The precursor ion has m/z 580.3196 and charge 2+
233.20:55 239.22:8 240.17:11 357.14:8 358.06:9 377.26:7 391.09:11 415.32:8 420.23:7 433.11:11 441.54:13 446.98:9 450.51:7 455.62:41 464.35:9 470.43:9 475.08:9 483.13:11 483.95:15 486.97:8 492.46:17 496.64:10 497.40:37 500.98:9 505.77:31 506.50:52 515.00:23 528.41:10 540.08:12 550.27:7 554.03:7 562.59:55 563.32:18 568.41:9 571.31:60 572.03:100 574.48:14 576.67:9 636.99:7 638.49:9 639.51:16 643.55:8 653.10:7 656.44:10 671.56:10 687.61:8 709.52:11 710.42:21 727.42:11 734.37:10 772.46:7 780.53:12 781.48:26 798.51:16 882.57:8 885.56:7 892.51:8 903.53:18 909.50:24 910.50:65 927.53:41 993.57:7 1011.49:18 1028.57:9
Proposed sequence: QKEKAAAAETL (0.99)
Molecular formula: C49H86N14O18; Calculated monoisotopic mass: 1158.6245 Da; Precursor error: +0.2 ppm; Intensity explained: 44%; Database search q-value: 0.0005; Protein: NADH dehydrogenase [ubiquinone] 1 beta subcomplex subunit 7 (NDUFB7, A0A6J0SGI2); Protein positions: 117-127; Species: Pogona vitticeps; Neutral mass: 1158.625 Da
Marked peaks: {"910.50": "b9-NH3", "571.31": "prec-H2O 2+", "233.20": "y2", "927.53": "b9", "497.40": "b4-NH3", "781.48": "b8-NH3", "909.50": "b9-H2O", "710.42": "b7-NH3", "903.53": "y9", "1011.49": "b10-NH3", "798.51": "b8", "780.53": "b8-H2O", "727.42": "b7", "709.52": "b7-H2O", "433.11": "y4", "240.17": "b2-NH3", "656.44": "b6", "358.06": "a3", "1028.57": "b10", "568.41": "b5-NH3", "638.49": "b6-H2O", "239.22": "b2-H2O", "415.32": "y4-H2O", "885.56": "y9-H2O"}

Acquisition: Species of origin: Pogona vitticeps. Enzyme used for proteolysis: trypsin. Measurements were performed with Orbitrap Fusion Lumos as the instrument. The fragment scans are low resolution (about ±0.5 m/z).